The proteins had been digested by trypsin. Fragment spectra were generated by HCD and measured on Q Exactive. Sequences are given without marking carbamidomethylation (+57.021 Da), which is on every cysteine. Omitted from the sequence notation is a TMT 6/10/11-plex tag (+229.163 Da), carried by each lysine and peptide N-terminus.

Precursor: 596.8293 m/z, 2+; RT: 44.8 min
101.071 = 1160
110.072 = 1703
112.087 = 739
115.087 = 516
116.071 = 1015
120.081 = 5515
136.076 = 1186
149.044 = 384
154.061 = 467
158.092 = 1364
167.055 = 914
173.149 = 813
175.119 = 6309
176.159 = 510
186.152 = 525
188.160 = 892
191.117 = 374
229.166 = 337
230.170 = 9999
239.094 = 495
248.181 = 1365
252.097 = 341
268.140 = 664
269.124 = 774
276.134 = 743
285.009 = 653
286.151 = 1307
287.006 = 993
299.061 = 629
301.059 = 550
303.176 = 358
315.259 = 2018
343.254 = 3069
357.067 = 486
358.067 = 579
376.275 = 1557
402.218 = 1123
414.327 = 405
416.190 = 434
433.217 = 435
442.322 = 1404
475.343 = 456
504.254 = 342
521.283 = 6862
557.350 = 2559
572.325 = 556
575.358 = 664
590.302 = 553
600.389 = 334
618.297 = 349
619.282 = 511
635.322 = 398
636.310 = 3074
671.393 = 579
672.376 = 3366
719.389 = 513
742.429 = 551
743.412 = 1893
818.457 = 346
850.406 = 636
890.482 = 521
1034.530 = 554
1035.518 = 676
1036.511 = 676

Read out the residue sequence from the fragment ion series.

The precursor's neutral mass is 1191.644 Da, given m/z 596.8293 and charge 2+.

In the y series, reading runs from the C-terminus and begins at water plus a proton (19.018):
y1 175.119: +156.101 = R
y2 303.176: +128.057 = Q
y4 521.283: +218.107 = tentatively A + F, order unknown
y5 636.310: +115.027 = a mass that would fit D
y7 850.406: +214.096 = tentatively D + V, order unknown
Remainder from the last y ion to MH+: 342.25 = L/I with the terminal +229.16

From a start of one proton (1.007), the b ions read from the N-terminal end:
b1 343.254: +342.247 = L/I with the terminal +229.16
b2 442.322: +99.068 = V
b3 557.350: +115.028 = D
b4 672.376: +115.026 = a mass that would fit D
b5 743.412: +71.036 = A
b6 890.482: +147.070 = F
What remains between the final b ion and the whole peptide (MH+, less water)? 284.16 = tentatively Q + R, order unknown

Together the steps give LVD[115.026 Da]AFQR, with each open stretch written as its mass. Any L could be I.

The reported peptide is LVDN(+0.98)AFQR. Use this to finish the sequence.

115.026 = N(+0.98) (calculated 115.027)
Whole peptide: calculated 1191.645 Da, measured 1191.644.

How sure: 0.99
Assigned peaks:
immonium Q	101.071
immonium R-NH3	112.087
immonium F	120.081
y1-NH3	158.092
y1	175.119
intact tag	230.170
int. FQ	276.134
y2-NH3	286.151
y2	303.176
a1	315.259
b1	343.254
a2	414.327
y3-NH3	433.217
b2	442.322
y4-NH3	504.254
y4	521.283
b3	557.350
y5-NH3	619.282
y5	636.310
b4	672.376
b5	743.412
y7	850.406
b6	890.482